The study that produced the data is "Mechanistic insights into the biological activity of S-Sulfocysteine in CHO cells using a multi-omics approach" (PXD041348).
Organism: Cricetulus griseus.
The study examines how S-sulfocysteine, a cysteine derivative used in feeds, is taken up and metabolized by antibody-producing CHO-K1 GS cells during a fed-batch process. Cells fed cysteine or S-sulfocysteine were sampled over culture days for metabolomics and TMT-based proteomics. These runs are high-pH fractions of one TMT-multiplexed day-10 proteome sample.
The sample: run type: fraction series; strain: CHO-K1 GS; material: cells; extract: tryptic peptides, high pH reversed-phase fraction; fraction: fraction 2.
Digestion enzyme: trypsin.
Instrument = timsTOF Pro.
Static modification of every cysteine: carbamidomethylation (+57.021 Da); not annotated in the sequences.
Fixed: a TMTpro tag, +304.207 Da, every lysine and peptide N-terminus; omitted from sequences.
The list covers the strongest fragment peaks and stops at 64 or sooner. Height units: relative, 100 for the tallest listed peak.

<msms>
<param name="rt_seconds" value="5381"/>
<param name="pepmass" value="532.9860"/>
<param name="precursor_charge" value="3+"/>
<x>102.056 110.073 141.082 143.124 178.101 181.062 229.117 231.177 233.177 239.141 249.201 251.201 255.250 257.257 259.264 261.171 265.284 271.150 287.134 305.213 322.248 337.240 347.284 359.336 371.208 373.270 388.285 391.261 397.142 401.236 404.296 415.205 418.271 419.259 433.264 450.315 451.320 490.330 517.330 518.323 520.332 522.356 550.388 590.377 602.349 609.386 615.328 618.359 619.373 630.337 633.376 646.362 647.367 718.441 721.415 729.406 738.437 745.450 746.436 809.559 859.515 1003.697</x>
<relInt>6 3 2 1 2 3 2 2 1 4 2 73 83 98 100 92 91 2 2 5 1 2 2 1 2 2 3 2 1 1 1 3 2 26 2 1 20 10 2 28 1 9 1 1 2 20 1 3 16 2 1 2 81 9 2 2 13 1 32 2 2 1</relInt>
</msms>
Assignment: NVEVIESAK, confident
Calculated monoisotopic mass: 1595.9380 Da
Error: -1.1 ppm
Explained intensity: 32%
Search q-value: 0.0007
Source protein: AP-3 complex subunit beta (Ap3b1, G3H316)
Residues: 649-657
Species: Cricetulus griseus
Order taken from the database: none
Fragment matches:
m/z 451.32: y1 +K
m/z 522.36: y2 +A
m/z 609.39: y3 +S
m/z 738.44: y4 +E
m/z 419.26: b1 +N
m/z 518.32: b2 +V
m/z 647.37: b3 +E
m/z 746.44: b4 +V
m/z 859.52: b5 +I
m/z 721.42: y4-NH3
m/z 630.34: b3-NH3
m/z 729.41: b4-NH3
m/z 391.26: a1
m/z 490.33: a2
m/z 619.37: a3
m/z 718.44: a4
m/z 102.06: immonium E
m/z 305.21: cleaved tag